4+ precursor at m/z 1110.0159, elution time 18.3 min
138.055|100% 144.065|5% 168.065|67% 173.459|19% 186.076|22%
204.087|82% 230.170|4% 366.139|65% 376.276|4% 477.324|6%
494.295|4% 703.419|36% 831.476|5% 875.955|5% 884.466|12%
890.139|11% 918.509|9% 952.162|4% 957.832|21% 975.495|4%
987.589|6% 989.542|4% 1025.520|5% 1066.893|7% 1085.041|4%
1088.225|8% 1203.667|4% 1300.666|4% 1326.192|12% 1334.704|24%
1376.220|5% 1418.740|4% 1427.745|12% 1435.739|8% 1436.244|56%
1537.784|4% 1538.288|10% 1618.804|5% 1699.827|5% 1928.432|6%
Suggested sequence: (+229.16)-GK(+229.16)DLDTDFTNN(+1768.64)ASQPETK(+229.16)
Assignment confidence: probable
Other candidates: none found
Elemental formula: C174[13C]12H301N30[15N]3O89; Calculated monoisotopic mass: 4436.0355 Da; Precursor error: -0.2 ppm; Share of listed intensity explained: 85%; Bonds covered: 8 of 17; Protein match: Carboxypeptidase D (CPD, O75976); Species: Homo sapiens; Residues the ladder does not order: G1-D5, T6-D7, F8-N11, P15-E16
Ions assigned:
138.055 → HexNAc fragment oxonium
144.065 → HexNAc fragment oxonium
168.065 → HexNAc-2H2O oxonium
186.076 → HexNAc-H2O oxonium
204.087 → HexNAc oxonium
230.170 → intact tag
366.139 → HexHexNAc oxonium
376.276 → y1
477.324 → y2
494.295 → b5^2+
703.419 → y4
831.476 → y5
875.955 → b12^2+
890.139 → Y0^3+
918.509 → y6
957.832 → Y1^3+
987.589 → b5
989.542 → y7
1025.520 → Y2^3+
1203.667 → b7
1300.666 → y10-18
1334.704 → Y0^2+
1436.244 → Y1^2+
1537.784 → Y2^2+
1538.288 → Y2^2+ isotope
1618.804 → Y3^2+
1699.827 → Y4^2+

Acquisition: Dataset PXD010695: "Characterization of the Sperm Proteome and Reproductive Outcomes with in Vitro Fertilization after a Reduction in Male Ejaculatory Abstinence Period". organism=Homo sapiens. The sample: material: sperm from semen; clinical group: normal. Proteolytic enzyme: trypsin. Instrument: Orbitrap Fusion, HCD.